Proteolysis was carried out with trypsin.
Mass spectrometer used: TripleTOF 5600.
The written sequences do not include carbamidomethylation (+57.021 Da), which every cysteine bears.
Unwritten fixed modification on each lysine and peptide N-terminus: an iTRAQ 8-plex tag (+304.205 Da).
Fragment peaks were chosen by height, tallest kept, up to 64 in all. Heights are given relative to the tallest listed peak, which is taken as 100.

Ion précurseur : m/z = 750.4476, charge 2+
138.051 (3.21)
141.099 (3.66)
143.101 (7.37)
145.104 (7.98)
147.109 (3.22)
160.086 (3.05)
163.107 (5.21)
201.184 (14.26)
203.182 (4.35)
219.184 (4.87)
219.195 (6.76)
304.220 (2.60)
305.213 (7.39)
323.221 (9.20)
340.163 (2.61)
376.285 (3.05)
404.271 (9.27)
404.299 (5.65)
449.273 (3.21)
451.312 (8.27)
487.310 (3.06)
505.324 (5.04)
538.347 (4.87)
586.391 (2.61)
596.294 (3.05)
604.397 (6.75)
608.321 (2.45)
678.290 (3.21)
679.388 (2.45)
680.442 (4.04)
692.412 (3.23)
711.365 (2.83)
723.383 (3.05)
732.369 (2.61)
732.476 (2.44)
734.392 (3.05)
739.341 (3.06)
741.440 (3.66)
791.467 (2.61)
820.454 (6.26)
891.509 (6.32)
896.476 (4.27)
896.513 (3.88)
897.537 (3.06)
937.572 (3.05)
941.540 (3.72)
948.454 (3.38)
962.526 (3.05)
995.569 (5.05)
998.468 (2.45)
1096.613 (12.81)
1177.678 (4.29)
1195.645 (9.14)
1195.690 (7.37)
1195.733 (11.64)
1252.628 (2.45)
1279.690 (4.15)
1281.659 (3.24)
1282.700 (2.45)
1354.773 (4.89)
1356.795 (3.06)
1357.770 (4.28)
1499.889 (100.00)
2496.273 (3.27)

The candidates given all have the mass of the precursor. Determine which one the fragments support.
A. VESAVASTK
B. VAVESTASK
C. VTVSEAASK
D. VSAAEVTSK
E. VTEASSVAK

C
Matched b and y ions stand at 2 for A, 4 for B, 8 for C, 3 for D and 4 for E.

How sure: firm
Assigned peaks:
cleaved tag 305.213
a1 376.285
y1 451.312
b2-H2O 487.310
b2 505.324
y2 538.347
b3-H2O 586.391
b3 604.397
precursor-H2O(2+) 741.440
y5-H2O 791.467
b6 891.509
y6 896.513
y7 995.569
y8 1096.613
precursor 1499.889